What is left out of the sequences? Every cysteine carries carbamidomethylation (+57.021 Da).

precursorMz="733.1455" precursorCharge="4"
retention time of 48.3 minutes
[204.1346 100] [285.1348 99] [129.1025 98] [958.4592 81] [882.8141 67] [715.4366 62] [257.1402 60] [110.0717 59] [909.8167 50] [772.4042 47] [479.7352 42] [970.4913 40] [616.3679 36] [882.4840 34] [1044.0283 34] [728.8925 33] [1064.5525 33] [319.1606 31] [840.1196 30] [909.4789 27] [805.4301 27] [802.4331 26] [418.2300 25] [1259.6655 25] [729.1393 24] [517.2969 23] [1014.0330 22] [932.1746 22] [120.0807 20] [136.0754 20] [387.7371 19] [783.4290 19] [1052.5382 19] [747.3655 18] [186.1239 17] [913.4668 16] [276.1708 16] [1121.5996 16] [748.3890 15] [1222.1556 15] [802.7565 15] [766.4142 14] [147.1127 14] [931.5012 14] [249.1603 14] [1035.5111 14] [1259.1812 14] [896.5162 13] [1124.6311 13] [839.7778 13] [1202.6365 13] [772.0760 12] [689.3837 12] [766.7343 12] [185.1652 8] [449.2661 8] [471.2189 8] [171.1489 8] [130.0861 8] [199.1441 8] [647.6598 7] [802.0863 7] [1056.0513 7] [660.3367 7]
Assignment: HFKLYLTSSTERFSQNFKVVVVDGK, probability 99%
Modifications: none
Formula: C135H209N35O38
Error: +1.1 ppm
From protein: Disintegrin and metalloproteinase domain-containing protein 17 (ADAM17, P78536)
Neutral mass: 2928.553 Da
Ions assigned:
m/z 204.1346: y2+
m/z 285.1348: b2+
m/z 129.1025: y1-H2O+
m/z 882.8141: y23+++ isotope
m/z 715.4366: y7+
m/z 257.1402: a2+
m/z 110.0717: imm. H
m/z 909.8167: b23+++ isotope
m/z 970.4913: b16++
m/z 616.3679: y6+
m/z 882.4840: y23+++
m/z 1044.0283: b17++
m/z 728.8925: p-NH3++++
m/z 1064.5525: y19++
m/z 319.1606: y3+
m/z 840.1196: y22+++ isotope
m/z 909.4789: b23+++
m/z 418.2300: y4+
m/z 729.1393: p-NH3++++ isotope
m/z 517.2969: y5+
m/z 1014.0330: y18++
m/z 120.0807: imm. F
m/z 136.0754: imm. Y
m/z 186.1239: y2-H2O+
m/z 913.4668: b15++
m/z 276.1708: int(FK)
m/z 147.1127: y1+
m/z 931.5012: y24+++
m/z 1035.5111: b17-NH3++
m/z 1259.1812: y22++
m/z 839.7778: y22+++
m/z 1202.6365: y21++
m/z 772.0760: b19+++
m/z 689.3837: b5+
m/z 171.1489: int(VV-CO)
m/z 130.0861: y1-NH3+
m/z 199.1441: int(VV)
m/z 802.0863: y21+++
m/z 1056.0513: y19-NH3++

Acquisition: The sample under study is from Homo sapiens. Proteolysis was carried out with trypsin. Fragmentation used: HCD.